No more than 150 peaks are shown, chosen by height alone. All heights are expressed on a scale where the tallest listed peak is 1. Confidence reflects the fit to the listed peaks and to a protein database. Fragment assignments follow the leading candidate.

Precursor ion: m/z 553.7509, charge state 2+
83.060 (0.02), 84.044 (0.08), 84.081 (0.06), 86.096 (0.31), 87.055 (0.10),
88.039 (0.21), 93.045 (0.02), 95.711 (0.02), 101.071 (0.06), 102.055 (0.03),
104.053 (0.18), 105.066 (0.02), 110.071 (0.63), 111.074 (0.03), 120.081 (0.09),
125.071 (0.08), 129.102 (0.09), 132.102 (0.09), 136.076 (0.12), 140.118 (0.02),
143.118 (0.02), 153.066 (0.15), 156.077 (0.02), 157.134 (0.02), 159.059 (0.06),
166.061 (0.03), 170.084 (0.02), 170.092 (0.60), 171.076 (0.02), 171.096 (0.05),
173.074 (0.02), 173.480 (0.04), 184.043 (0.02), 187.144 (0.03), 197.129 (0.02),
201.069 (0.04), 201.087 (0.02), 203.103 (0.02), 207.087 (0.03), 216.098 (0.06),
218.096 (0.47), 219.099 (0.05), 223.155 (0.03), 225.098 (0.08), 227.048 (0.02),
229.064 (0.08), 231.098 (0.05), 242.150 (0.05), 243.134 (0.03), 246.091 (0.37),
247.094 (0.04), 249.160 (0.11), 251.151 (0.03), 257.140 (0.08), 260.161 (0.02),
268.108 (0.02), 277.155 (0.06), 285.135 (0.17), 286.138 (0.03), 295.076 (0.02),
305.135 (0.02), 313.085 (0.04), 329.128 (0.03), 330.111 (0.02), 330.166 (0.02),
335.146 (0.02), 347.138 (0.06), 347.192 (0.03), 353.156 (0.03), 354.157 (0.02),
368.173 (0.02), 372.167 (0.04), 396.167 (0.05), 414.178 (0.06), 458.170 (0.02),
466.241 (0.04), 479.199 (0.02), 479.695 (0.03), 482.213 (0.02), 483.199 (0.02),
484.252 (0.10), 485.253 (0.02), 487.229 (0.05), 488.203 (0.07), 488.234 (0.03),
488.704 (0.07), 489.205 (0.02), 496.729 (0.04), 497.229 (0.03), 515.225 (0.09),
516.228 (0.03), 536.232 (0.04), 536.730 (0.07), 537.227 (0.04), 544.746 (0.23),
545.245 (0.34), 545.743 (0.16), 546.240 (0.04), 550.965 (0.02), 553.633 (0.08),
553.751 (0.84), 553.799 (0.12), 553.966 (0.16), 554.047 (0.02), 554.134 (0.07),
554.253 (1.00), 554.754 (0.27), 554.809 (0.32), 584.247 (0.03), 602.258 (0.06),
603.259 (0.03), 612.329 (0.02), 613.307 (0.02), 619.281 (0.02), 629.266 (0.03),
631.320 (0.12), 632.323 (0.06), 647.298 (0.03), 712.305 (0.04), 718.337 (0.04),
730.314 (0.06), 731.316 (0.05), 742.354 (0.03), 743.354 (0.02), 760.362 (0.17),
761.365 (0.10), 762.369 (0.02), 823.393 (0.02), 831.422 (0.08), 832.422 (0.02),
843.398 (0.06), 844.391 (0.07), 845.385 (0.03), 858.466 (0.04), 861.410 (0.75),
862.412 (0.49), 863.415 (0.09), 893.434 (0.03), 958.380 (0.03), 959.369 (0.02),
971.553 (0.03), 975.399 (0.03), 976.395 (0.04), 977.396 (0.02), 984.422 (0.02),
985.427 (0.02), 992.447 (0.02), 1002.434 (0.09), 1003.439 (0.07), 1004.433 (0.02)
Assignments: y(1) +I 132.102, y(2) +Q 260.161, y(3) +S 347.192, y(4) +H 484.252, y(5) +F 631.320, y(6) +E 760.362, y(7) +T 861.410, y(8) +M 992.447, y(8)++ 496.729, b(2) +NM 246.091, b(3) +T 347.138, b(8) 975.399, b(8)++ 488.203, y(2)-H2O 242.150, y(2)-NH3 243.134, y(3)-NH3 330.166, y(4)-H2O 466.241, y(5)-H2O 613.307, y(6)-H2O 742.354, y(7)-H2O 843.398, y(7)-NH3 844.391, b(2)-NH3 229.064, b(3)-H2O 329.128, b(3)-NH3 330.111, b(4)-H2O 458.170, b(8)-NH3 958.380, b(8)-H2O++ 479.199, a(1) 87.055, a(2) 218.096, precursor-H2O++ 544.746, precursor++ 553.751, internal TE-CO 203.103, internal HS-H2O 207.087, internal SQ 216.098, internal HS 225.098, internal TE 231.098, internal FH-CO 257.140, internal FH 285.135, internal HSQ-H2O 335.146, internal HSQ 353.156, internal FHS-H2O 354.157, internal FHS 372.167, internal EFH-H2O 396.167, internal EFH 414.178, internal TEFH 515.225, imm. E-H2O 84.044, imm. L/I 86.096, imm. Q 101.071, imm. E 102.055, imm. M 104.053, imm. H 110.071, imm. F 120.081, imm. H isotope 111.074, a(2) isotope 219.099, b(2) isotope 247.094, internal FH isotope 286.138, y(4) isotope 485.253, b(8)++ isotope 488.704, b(8)++ 2nd isotope 489.205, y(8)++ isotope 497.229, internal TEFH isotope 516.228, y(5) isotope 632.323, y(6)-H2O isotope 743.354, y(6) isotope 761.365, y(6) 2nd isotope 762.369, y(7) isotope 862.412, y(7) 2nd isotope 863.415, b(8) isotope 976.395, b(8) 2nd isotope 977.396
What it could be: {"NMTEFHSQI": "very strong, 99%"}
PTMs: none
Chemical formula: C47H71N13O16S
Theoretical neutral mass: 1105.4862 Da
Share of listed intensity explained: 55%
Cleavages seen: 8 of 8
Source protein: Cytoplasmic dynein 1 heavy chain 1 (DYNC1H1, Q14204)
Protein's organism: Homo sapiens

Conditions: Biological source: Homo sapiens. Measurement was carried out with no protease digestion. Mass spectrometer: Orbitrap Fusion. Fragmentation method: HCD.